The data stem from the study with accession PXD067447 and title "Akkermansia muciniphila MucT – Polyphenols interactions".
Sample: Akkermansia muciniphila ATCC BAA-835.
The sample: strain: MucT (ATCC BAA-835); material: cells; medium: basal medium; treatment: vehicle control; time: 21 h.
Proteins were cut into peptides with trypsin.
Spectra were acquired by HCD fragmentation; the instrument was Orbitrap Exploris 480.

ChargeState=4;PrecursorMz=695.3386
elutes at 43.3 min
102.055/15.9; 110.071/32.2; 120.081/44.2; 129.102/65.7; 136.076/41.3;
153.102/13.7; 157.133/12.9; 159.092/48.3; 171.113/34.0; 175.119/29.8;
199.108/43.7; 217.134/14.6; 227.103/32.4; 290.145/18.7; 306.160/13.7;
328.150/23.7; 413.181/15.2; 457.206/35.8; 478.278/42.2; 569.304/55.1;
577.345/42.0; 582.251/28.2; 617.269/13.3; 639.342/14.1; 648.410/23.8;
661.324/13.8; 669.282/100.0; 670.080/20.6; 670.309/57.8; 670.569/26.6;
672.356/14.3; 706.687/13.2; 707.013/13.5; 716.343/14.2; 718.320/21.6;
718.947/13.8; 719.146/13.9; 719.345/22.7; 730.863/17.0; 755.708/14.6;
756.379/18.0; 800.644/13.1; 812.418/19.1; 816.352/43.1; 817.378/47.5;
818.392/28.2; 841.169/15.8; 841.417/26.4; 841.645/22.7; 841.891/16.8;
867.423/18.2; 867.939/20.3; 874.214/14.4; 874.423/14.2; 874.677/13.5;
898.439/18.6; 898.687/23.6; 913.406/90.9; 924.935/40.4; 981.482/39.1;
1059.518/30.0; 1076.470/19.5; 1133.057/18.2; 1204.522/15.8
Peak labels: 175.119 = y(1) +R, 290.145 = y(2) +D, 582.251 = y(4) +YE, 669.282 = y(5) +S, 816.352 = y(6) +F, 913.406 = y(7) +P, 457.206 = y(7) 2+, 1076.470 = y(8) +Y, 1204.522 = y(9) +Q, 730.863 = y(11) 2+ +KK, 867.423 = y(13) 2+ +SW, 924.935 = y(14) 2+ +D, 981.482 = y(15) 2+ +I, 1059.518 = y(17) 2+ +GV, 706.687 = y(17) 3+, 1133.057 = y(18) 2+ +F, 755.708 = y(18) 3+, 199.108 = b(2) +TP, 328.150 = b(3) +E, 718.320 = b(6) +WFG, 817.378 = b(7) +V, 171.113 = a(2), 227.103 = PE internal, 413.181 = PEW internal, 617.269 = PEWFG internal, 716.343 = PEWFGV internal, 102.055 = Imm-E, 120.081 = Imm-F, 136.076 = Imm-Y, 159.092 = Imm-W
Ranking:
1. TPEWFGVIDSWKKQYPFSYEDR (confidence 0.99)
Precursor error: +4.6 ppm
Share of listed intensity explained: 55%
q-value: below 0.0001
Source protein: Acetolactate synthase (Amuc_1650, B2UM25)
Protein positions: 360-381
Protein's organism: Akkermansia muciniphila
Residues the ladder does not order: T1-P2, S10-W11, Y19-E20